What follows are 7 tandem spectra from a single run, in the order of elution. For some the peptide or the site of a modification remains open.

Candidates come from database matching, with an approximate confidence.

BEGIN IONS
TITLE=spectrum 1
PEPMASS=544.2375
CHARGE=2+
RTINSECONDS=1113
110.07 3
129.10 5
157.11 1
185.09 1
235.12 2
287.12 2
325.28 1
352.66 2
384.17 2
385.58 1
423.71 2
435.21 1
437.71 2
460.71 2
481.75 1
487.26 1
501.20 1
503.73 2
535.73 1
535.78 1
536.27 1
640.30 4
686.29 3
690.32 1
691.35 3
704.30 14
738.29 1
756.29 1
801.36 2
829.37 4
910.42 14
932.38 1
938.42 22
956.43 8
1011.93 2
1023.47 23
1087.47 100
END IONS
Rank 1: RPM[Oxidation]SESPHM
Confidence in the match: 0.90
Other contenders: none
Precursor error: +1.7 ppm
Intensity explained: 71%
Bonds covered: 3 of 8
Peak annotations: y2 (287.12), y3 (384.17), b6 (704.30), b6++ (352.66), b7 (801.36), b8 (938.42), b6-CH4SO (640.30), b6-H2O (686.29), b8-H2O++ (460.71), a8 (910.42), prec-NH3++ (535.73), prec (1087.47), imm. H (110.07)

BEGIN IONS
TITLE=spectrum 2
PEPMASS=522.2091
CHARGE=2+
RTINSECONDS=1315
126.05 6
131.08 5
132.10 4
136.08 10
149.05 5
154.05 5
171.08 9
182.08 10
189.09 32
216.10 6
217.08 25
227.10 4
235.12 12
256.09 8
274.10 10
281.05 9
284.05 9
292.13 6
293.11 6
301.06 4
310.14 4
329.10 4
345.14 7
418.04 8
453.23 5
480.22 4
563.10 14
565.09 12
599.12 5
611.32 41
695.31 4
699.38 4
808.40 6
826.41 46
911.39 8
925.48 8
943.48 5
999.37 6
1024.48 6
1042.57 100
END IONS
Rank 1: ASDAANGM[Oxidation]QY
Confidence in the match: 0.90
Other contenders: none
Precursor error: +1.0 ppm
Intensity explained: 13%
Bonds covered: 4 of 9
Peak annotations: y1 (182.08), y2 (310.14), b3 (274.10), b4 (345.14), y2-H2O (292.13), y2-NH3 (293.11), b3-H2O (256.09), a2 (131.08), imm. Y (136.08)

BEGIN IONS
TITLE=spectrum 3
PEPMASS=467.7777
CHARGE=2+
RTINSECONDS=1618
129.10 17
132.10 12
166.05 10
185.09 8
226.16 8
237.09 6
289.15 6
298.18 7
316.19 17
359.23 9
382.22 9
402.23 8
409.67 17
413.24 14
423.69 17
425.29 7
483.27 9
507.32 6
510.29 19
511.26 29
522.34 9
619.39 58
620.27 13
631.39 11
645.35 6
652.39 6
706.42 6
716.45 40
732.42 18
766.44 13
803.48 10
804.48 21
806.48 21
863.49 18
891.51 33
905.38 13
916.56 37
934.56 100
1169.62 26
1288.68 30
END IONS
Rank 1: GPAKIHQAL
Confidence in the match: 0.45
Other contenders: none
Peak annotations: y1 (132.10), b7 (732.42), b8++ (402.23), y7-NH3++ (382.22)
Likely also present: KPKAPPPSL, 2+, precursor 467.79. Ions: b2 (226.16), y3 (316.19), y4 (413.24), b4 (425.29), y5 (510.29), b5 (522.34), b6 (619.39), b7 (716.45), b8 (803.48), y8 (806.48)

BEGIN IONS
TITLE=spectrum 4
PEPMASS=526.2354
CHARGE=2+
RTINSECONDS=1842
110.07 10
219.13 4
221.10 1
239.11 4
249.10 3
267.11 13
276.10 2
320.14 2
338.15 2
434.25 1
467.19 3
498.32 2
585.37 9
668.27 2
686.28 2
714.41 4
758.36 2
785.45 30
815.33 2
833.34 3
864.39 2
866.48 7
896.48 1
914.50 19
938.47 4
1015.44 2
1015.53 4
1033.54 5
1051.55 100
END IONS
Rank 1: QM[Oxidation]PETTETV
Confidence in the match: 0.90
Other contenders: none
Precursor error: +2.2 ppm
Intensity explained: 6%
Bonds covered: 2 of 8
Peak annotations: y2 (219.13), b2 (276.10), b7 (833.34), y7-H2O (758.36), b6-H2O (686.28), b7-H2O (815.33)
Likely also present: HEAEPVRTL, 2+, precursor 526.28. Ions: b2 (267.11), b3 (338.15), b4 (467.19), y5 (585.37), y6 (714.41), y7 (785.45), y8 (914.50)

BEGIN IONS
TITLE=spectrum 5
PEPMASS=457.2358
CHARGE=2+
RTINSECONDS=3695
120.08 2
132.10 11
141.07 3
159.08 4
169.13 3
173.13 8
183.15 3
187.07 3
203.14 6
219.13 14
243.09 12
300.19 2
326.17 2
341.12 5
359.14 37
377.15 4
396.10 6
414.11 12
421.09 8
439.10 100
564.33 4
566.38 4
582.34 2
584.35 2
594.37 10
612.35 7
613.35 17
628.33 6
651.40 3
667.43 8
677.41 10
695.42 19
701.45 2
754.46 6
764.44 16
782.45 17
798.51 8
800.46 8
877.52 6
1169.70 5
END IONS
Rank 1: GEVPVEGNL
Confidence in the match: 0.90
Other contenders: none
Precursor error: +2.0 ppm
Intensity explained: 6%
Bonds covered: 3 of 8
Peak annotations: y1 (132.10), y6 (628.33), b2 (187.07), a2 (159.08)

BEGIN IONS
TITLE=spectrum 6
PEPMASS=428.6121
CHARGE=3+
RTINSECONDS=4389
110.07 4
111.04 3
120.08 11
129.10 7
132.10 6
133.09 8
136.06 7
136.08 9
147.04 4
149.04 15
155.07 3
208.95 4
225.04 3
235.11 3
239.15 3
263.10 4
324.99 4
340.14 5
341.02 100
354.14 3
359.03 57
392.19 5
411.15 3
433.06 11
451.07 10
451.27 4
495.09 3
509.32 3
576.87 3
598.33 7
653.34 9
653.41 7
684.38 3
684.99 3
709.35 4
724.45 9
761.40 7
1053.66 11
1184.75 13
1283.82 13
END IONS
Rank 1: VPRSPFKIKVL
Confidence in the match: 0.90
Other contenders: none
Precursor error: +1.5 ppm
Intensity explained: 15%
Bonds covered: 4 of 10
Peak annotations: y1 (132.10), y10 (1184.75), b6 (684.38), b9 (1053.66), b10++ (576.87), prec (1283.82), imm. F (120.08)

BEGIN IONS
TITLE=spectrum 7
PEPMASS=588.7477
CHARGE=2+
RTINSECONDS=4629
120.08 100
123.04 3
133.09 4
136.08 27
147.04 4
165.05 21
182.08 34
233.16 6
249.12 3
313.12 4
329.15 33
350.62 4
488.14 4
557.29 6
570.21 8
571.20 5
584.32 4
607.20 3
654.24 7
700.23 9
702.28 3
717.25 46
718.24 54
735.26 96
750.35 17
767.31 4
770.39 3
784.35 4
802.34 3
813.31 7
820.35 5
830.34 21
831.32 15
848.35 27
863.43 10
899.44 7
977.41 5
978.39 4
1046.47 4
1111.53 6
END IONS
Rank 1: QTEDNM[Oxidation]LFY
Confidence in the match: 0.90
Other contenders: none
Precursor error: +0.3 ppm
Intensity explained: 77%
Bonds covered: 3 of 8
Peak annotations: y1 (182.08), y2 (329.15), b6 (735.26), b7 (848.35), b5-H2O (570.21), b5-NH3 (571.20), b6-H2O (717.25), b6-NH3 (718.24), b7-CH4SO (784.35), b7-H2O (830.34), b7-NH3 (831.32), b8-H2O (977.41), b8-NH3 (978.39), a7 (820.35), imm. F (120.08), imm. Y (136.08)
Likely also present: REAQVWEM[Oxidation]L, 2+, precursor 589.29. Ions: b5 (584.32), b6 (770.39), b7 (899.44), b8 (1046.47)

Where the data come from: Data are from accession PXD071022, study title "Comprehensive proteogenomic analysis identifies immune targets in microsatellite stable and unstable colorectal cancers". Biological source: Homo sapiens. Sample conditions: material: primary tumor tissue (colon); clinical group: colorectal adenocarcinoma; extract: HLA class I peptides (W6/32 immunoprecipitation). No protease digestion was performed before the peptides were measured. Acquired on Orbitrap Ascend.